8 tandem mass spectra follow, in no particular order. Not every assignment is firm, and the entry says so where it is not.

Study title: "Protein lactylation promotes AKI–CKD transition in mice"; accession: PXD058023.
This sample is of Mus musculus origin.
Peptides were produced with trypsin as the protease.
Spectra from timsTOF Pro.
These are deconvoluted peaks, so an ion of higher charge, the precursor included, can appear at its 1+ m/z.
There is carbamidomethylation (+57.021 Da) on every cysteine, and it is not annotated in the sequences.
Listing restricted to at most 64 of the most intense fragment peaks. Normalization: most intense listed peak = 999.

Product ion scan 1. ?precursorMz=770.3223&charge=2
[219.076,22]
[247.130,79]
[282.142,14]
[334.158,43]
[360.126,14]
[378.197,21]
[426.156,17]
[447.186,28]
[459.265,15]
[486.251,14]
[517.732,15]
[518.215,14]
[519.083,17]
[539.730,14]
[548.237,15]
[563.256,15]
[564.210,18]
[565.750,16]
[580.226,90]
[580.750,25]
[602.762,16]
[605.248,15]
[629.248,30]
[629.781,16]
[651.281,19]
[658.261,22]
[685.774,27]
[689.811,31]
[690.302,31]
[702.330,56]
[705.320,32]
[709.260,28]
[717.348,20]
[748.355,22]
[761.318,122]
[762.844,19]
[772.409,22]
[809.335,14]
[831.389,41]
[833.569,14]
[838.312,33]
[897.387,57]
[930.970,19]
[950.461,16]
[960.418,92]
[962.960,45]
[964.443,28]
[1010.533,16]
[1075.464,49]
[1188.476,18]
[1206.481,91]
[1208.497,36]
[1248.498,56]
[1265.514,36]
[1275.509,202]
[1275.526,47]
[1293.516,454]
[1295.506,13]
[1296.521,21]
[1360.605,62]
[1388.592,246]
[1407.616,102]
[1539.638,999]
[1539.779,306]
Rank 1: DKK[hydroxyisobutyryl]DEEEDMSLD
Match probability: 80%
Other possibilities: DK[hydroxyisobutyryl]KDEEEDMSLD (confidence 10%)
Fragment matches under the best match:
- 247.13: y2
- 334.16: y3
- 447.19: y4-18
- 580.23: y5
- 702.33: b5
- 709.26: y6
- 761.32: precursor-18^2
- 831.39: b6
- 838.31: y7
- 960.42: b7
- 1075.46: b8
- 1188.48: b9-18
- 1206.48: b9
- 1265.51: a10
- 1275.51: b10-18
- 1293.52: b10
- 1296.52: y10
- 1388.59: b11-18
- 1539.64: precursor

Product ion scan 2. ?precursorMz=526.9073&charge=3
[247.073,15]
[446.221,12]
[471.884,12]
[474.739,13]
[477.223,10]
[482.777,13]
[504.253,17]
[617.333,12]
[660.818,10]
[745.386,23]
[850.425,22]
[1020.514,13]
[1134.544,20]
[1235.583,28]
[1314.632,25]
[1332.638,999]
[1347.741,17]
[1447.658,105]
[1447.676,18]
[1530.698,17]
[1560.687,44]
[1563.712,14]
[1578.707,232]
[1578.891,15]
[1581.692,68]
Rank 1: MDPTDAK[hydroxyisobutyryl]YHMQR
Match probability: 35%
Other possibilities: none of these (confidence 65%)
Fragment matches:
- 247.07: b2
- 474.74: y6^2
- 1134.54: y8
- 1235.58: y9
- 1314.63: y10-18
- 1332.64: y10
- 1447.66: y11
- 1578.71: precursor

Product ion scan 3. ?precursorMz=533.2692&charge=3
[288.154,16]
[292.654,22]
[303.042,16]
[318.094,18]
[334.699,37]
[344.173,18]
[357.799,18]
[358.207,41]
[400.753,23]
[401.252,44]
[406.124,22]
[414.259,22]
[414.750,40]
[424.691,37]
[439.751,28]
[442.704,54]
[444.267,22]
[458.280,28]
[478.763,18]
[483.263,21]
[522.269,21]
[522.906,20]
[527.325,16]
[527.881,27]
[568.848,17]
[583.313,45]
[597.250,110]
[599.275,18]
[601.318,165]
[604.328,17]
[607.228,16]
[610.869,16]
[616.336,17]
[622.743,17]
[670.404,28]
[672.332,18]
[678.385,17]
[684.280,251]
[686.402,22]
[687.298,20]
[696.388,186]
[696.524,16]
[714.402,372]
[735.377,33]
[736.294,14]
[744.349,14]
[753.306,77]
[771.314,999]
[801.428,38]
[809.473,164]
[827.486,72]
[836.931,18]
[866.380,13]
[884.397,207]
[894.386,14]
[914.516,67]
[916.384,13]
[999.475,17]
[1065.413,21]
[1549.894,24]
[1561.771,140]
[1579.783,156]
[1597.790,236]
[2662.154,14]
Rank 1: EKEK[hydroxyisobutyryl]ILSSDDYGK
Match probability: 40%
Other possibilities: none of these (confidence 60%)
Fragment matches:
- 288.15: int LSS
- 318.09: int SDD
- 442.70: y8^2
- 583.31: b4-18
- 597.25: y5
- 601.32: b4
- 684.28: y6
- 686.40: a5
- 696.39: b5-18
- 714.40: b5
- 753.31: y7-18
- 771.31: y7
- 809.47: b6-18
- 827.49: b6
- 866.38: y8-18
- 884.40: y8
- 914.52: b7
- 1597.79: precursor

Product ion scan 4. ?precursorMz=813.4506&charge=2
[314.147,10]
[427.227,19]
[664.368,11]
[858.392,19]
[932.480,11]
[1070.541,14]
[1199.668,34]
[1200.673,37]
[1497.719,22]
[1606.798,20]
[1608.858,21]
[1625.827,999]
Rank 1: GQIGAPM[Oxidation]PGK[hydroxyisobutyryl]VIDIK
Match probability: 20%
Other possibilities: GQIGAPM[Oxidation]PGKVIDIK[hydroxyisobutyryl] (confidence 15%); none of these (confidence 65%)
Fragment matches under the best match:
- 427.23: b5
- 664.37: y12^2
- 1199.67: y10
- 1200.67: y10 isotope

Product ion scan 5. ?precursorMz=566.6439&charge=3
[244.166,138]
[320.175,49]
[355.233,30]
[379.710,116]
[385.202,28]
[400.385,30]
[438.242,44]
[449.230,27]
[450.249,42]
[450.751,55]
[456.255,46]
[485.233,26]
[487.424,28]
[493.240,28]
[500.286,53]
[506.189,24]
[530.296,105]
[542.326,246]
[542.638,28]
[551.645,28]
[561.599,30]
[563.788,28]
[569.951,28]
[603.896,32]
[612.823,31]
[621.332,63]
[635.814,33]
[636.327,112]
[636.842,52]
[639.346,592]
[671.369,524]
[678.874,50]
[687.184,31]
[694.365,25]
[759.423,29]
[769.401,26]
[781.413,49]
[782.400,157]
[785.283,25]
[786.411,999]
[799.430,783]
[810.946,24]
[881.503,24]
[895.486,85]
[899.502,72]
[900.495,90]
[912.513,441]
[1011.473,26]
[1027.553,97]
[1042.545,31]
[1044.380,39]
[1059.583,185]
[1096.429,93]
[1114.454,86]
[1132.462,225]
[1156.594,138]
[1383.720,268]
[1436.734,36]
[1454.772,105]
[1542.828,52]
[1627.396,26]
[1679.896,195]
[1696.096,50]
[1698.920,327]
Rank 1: HTISK[Lactyl]FLQENLAPK
Match probability: 75%
Other possibilities: none of these (confidence 25%)
Fragment matches:
- 244.17: y2
- 320.18: b5^2
- 385.20: b6-17^2
- 450.25: b7^2
- 485.23: int LQEN
- 530.30: y9^2
- 542.33: y5
- 621.33: b5-18
- 635.81: b10^2
- 639.35: b5
- 671.37: y6
- 781.41: y7-18
- 782.40: y7-17
- 786.41: b6
- 799.43: y7
- 895.49: y8-17
- 899.50: b7
- 912.51: y8
- 1027.55: b8
- 1042.55: y9-17
- 1059.58: y9
- 1156.59: b9
- 1383.72: b11
- 1436.73: b12-18
- 1454.77: b12
- 1542.83: y13-18

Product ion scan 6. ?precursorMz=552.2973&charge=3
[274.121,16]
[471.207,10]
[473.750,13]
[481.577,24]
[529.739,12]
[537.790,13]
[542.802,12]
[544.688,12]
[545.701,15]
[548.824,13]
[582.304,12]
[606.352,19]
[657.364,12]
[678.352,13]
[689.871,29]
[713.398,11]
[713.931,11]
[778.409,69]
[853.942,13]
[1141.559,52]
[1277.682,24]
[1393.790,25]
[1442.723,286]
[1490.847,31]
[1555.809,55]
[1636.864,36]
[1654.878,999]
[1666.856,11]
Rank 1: VISK[hydroxyisobutyryl]HDLGHFM[Oxidation]LR
Match probability: 40%
Other possibilities: none of these (confidence 60%)
Fragment matches:
- 481.58: y11^3
- 582.30: y4
- 678.35: y10^2
- 778.41: y12^2
- 1141.56: y9
- 1442.72: y11
- 1555.81: y12
- 1654.88: precursor

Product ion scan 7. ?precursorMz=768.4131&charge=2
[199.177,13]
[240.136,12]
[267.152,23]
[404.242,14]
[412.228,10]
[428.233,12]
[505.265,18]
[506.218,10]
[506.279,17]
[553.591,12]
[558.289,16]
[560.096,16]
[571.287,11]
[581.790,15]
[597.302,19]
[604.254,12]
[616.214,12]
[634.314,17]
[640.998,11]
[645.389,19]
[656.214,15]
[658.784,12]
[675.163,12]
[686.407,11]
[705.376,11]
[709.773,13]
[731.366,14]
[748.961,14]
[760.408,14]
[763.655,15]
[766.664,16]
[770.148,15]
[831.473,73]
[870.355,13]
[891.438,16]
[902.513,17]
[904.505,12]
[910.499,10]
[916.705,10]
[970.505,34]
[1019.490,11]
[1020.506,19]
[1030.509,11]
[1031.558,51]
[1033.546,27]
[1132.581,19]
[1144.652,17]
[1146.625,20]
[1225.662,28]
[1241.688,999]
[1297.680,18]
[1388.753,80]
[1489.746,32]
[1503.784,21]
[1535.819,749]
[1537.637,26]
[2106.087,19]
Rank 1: FFPLEAWQIGK[Lactyl]K
Match probability: 55%
Other possibilities: FFPLEAWQIGKK[Lactyl] (confidence 20%); none of these (confidence 25%)
Fragment matches under the best match:
- 267.15: a2
- 597.30: int PLEAW
- 634.31: b5
- 645.39: y5
- 831.47: y6
- 891.44: b7
- 902.51: y7
- 1019.49: b8
- 1031.56: y8
- 1132.58: b9
- 1144.65: y9
- 1241.69: y10
- 1388.75: y11
- 1535.82: precursor

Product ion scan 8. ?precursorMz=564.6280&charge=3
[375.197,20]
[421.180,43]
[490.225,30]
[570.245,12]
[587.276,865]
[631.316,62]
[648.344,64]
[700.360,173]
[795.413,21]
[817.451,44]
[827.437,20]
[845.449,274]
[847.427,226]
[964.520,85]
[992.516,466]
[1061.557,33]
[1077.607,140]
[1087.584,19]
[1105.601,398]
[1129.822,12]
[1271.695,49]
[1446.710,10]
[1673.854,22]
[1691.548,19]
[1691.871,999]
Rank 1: PGHEPLK[hydroxyisobutyryl]FLPDEAR
Match probability: 90%
Other possibilities: none
PTMs: hydroxyisobutyrylation on K7
Error: -3.4 ppm
Stretches of unproven order: P1-E4, P5-L6, A13-R14
Fragment matches:
- 375.20: y3
- 421.18: b4
- 490.23: y4
- 570.25: y5-17
- 587.28: y5
- 631.32: b6
- 700.36: y6
- 817.45: a7
- 827.44: b7-18
- 845.45: b7
- 847.43: y7
- 964.52: a8
- 992.52: b8
- 1061.56: y8
- 1077.61: a9
- 1087.58: b9-18
- 1105.60: b9
- 1271.70: y10
- 1446.71: b12
- 1691.87: precursor